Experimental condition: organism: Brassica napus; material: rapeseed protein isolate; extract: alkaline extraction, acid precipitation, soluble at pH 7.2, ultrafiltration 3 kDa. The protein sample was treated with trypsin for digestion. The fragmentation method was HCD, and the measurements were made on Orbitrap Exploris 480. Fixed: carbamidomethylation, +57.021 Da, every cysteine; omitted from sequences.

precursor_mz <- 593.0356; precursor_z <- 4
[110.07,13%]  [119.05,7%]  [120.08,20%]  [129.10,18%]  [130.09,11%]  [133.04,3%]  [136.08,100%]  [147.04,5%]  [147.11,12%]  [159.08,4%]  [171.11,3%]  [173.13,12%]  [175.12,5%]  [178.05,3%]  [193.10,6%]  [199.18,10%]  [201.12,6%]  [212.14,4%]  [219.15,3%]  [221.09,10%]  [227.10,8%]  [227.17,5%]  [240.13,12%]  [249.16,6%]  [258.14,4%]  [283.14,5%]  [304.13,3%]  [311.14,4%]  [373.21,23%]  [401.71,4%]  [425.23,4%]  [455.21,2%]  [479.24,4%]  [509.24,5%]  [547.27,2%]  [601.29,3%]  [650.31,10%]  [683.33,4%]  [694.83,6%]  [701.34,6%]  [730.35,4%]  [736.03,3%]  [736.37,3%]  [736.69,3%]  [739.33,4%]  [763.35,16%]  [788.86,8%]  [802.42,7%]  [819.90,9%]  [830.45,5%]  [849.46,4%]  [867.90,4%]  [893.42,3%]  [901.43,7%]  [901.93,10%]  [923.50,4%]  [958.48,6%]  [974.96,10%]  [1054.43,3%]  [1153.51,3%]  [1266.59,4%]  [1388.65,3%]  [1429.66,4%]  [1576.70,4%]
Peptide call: YGTVFYLHCNLERDEVPEK, probability 0.99
Elemental formula: C106H157N27O33S; Calculated mass: 2368.1158 Da; Bonds covered: 10 of 18; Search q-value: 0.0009; Measured neutral mass: 2368.113 Da; Residues whose order the peaks leave open: C9-V16, P17-E18
Annotation:
Imm-Y	136.08
y3	373.21
Imm-F	120.08
y1-H2O	129.10
y12 2+	763.35
Imm-H	110.07
y1	147.11
internal TV-CO	173.13
y1-NH3	130.09
y14 2+ M+1	901.93
y15 3+	650.31
y15 2+	974.96
b2	221.09
y13 2+	819.90
internal PE	227.10
y14 2+	901.43
y11 2+	694.83
internal TV	201.12
a2	193.10
internal FY-CO	283.14
y12 3+	509.24
internal GT	159.08
internal FY	311.14
y16 3+	683.33
y2-H2O	258.14
y18 3+	736.03
y14 3+	601.29
b3-H2O	304.13
Imm-C(cam)	133.04
y11	1388.65
internal EVPE	455.21